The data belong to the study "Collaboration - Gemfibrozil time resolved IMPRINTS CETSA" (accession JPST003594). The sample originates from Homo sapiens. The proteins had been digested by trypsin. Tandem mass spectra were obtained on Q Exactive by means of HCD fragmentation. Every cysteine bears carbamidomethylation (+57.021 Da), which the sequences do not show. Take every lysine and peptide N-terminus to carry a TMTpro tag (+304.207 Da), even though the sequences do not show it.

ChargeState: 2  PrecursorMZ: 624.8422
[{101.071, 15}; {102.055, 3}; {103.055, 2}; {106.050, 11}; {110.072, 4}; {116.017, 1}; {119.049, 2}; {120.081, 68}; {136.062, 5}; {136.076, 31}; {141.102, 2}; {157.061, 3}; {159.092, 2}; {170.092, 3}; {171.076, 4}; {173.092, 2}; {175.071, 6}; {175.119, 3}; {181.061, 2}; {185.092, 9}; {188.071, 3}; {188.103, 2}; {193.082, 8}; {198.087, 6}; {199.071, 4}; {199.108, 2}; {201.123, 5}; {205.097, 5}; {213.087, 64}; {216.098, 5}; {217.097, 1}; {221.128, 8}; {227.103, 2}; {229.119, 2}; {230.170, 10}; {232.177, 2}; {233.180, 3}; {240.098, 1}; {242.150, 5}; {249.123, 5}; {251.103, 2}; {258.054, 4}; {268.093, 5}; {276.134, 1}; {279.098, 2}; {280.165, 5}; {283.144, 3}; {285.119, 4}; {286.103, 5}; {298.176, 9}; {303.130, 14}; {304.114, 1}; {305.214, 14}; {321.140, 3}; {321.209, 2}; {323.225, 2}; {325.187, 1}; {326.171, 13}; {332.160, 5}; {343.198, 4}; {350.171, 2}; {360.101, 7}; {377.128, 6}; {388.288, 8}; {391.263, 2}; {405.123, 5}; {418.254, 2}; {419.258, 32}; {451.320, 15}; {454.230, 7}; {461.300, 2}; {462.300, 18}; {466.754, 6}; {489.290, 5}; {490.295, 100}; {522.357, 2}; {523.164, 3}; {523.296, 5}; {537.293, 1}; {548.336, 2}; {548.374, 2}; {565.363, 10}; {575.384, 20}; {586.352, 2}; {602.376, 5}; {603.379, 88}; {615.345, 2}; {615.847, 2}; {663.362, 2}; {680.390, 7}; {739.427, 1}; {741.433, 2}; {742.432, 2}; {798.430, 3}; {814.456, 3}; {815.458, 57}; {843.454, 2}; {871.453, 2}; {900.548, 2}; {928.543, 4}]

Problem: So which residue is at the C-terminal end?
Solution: It is serine (S).

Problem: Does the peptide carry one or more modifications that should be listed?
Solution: The answer is no.

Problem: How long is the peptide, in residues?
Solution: The peptide has 9 residues.

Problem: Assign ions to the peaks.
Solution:
106.050 y1 +S
193.082 y2 +S
321.140 y3 +Q
419.258 b1 +N
490.295 b2 +A
603.379 b3 +L
815.458 b5 +PD
928.543 b6 +I
175.071 y2-18
303.130 y3-18
304.114 y3-17
586.352 b3-17
798.430 b5-17
391.263 a1
462.300 a2
575.384 a3
900.548 a6
185.092 int PD-28
188.103 int QS-28
198.087 int QS-18
201.123 int DI-28
213.087 int PD
216.098 int QS
229.119 int DI
242.150 int IQ
326.171 int LPD
454.230 int PDIQ
101.071 imm(Q)
305.214 intact tag

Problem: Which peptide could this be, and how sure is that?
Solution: NALPDIQSS
How sure: 99%
Competing matches: n/a

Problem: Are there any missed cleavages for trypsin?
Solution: Missed cleavages: none.

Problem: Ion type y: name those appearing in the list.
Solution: y1, y2 and y3.